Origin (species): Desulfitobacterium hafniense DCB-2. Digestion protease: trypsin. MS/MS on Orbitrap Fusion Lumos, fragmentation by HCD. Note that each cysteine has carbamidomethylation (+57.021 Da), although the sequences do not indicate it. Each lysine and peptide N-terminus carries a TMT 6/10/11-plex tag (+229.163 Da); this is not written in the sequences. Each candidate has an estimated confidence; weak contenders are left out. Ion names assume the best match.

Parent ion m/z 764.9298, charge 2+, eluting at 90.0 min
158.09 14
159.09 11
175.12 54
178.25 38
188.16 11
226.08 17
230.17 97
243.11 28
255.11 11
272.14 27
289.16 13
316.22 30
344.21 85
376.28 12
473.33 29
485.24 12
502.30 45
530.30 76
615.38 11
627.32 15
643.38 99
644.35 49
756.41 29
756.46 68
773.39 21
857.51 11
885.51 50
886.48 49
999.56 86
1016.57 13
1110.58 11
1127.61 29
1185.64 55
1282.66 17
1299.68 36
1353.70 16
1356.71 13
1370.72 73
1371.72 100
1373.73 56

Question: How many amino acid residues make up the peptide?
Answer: 10 amino acid residues.

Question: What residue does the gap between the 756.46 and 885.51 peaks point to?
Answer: The step is 129.05; glutamate (E) has residue mass 129.04 and matches it.

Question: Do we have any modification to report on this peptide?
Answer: No, none.

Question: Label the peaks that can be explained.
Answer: 175.12 -> y_1+ +R | 289.16 -> y_2+ +N | 644.35 -> y_5+ +NQI | 773.39 -> y_6+ +E | 886.48 -> y_7+ +L | 1185.64 -> y_9+ +WL | 344.21 -> b_1+ +N | 530.30 -> b_2+ +W | 643.38 -> b_3+ +L | 756.46 -> b_4+ +L | 885.51 -> b_5+ +E | 999.56 -> b_6+ +N | 1127.61 -> b_7+ +Q | 158.09 -> y_1-NH3+ | 272.14 -> y_2-NH3+ | 627.32 -> y_5-NH3+ | 1110.58 -> b_7-NH3+ | 316.22 -> a_1+ | 502.30 -> a_2+ | 615.38 -> a_3+ | 857.51 -> a_5+ | 756.41 -> parent-NH3++ | 243.11 -> int. NQ | 485.24 -> int. LENQ | 159.09 -> imm(W) | 230.17 -> intact tag

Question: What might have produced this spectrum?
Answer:
1) NWLLENQINR 0.99

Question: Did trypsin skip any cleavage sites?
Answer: No, none.

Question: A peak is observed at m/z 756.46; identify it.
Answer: m/z 756.46 is b_4+: the first 4 residues (NWLL), charge 1+.